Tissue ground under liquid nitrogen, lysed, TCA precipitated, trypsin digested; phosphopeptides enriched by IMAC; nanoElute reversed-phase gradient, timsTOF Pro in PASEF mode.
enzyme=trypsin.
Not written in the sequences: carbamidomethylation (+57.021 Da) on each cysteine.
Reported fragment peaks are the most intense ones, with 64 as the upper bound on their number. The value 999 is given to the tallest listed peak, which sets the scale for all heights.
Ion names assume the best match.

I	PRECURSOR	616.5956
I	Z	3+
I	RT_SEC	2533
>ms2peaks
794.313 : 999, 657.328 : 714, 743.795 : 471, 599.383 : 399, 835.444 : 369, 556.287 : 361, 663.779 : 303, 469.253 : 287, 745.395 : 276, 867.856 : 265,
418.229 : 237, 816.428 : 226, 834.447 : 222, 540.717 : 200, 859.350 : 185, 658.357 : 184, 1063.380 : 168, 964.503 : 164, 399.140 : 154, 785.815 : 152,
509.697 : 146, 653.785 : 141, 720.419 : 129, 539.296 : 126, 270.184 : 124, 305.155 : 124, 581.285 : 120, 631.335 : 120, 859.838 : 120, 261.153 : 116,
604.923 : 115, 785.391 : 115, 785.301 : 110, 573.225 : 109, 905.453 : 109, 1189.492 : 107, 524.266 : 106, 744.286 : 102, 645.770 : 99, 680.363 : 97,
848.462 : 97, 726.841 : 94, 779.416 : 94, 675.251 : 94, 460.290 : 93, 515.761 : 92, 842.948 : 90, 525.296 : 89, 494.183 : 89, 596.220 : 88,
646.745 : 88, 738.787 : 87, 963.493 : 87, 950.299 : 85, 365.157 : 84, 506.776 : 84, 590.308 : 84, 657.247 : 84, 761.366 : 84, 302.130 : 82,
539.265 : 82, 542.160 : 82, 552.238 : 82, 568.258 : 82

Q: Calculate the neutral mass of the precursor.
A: A neutral mass of 1846.765 Da follows from (m/z − 1.00728) × 3.

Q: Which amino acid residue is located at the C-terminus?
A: R, arginine.

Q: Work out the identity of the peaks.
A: [(305.16, "y2-NH3+"), (399.14, "internal-TCH"), (469.25, "y3+"), (539.27, "y4-NH3+"), (556.29, "y4+"), (596.22, "b9++"), (646.75, "b10++"), (657.33, "y5+"), (663.78, "y10++"), (743.80, "y11++"), (785.30, "y12-H2O++"), (785.39, "y6+"), (785.82, "y12-NH3++"), (794.31, "y12++"), (859.35, "y13-NH3++"), (867.86, "y13++"), (1063.38, "b8+"), (1189.49, "y9+")]

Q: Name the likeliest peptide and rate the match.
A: LFTCHEDCQTSFFR [high]
Probably co-isolated: GVLFASGQNLAR, charge 2, m/z 616.84; its peaks: y6+ 658.36, y7+ 745.40, y8+ 816.43, y9+ 963.49